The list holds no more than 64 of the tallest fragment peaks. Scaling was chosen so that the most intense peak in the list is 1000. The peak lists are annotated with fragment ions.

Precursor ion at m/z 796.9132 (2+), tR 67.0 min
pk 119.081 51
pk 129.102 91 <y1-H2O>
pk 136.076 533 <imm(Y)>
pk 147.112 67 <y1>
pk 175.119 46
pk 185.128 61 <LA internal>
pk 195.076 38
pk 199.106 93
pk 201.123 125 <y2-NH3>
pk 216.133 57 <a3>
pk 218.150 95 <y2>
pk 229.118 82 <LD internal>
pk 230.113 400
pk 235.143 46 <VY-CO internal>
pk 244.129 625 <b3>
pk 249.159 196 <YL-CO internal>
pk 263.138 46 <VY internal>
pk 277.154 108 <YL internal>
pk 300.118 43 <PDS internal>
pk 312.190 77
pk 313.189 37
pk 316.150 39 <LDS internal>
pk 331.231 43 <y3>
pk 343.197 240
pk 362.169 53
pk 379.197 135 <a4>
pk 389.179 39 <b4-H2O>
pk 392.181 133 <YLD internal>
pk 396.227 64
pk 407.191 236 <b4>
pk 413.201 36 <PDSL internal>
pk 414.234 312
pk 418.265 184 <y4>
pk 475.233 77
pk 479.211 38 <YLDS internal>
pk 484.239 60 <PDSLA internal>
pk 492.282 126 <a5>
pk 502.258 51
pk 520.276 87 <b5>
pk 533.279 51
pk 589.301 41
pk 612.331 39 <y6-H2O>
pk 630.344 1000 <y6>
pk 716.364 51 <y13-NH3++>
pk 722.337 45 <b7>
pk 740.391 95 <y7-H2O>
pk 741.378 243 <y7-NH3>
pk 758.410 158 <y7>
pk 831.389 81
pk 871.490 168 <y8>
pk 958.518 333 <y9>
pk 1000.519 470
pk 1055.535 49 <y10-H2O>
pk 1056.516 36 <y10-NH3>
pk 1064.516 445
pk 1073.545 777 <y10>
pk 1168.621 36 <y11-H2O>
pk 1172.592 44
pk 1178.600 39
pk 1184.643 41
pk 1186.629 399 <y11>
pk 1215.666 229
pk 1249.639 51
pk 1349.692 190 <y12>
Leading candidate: SGVYLDSLQPDSLAK 0.99
PTMs: none; Molecular formula: C70H113N17O25; Calculated monoisotopic mass: 1591.8094 Da; Error: +1.6 ppm; Matched intensity: 70%; Observed mass: 1591.812 Da; Residues whose order the peaks leave open: S1-V3, P10-D11

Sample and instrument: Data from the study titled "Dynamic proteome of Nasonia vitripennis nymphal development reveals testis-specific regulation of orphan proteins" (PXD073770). The sample originates from Nasonia vitripennis. The digest was prepared with trypsin. Spectrometer: Q Exactive HF.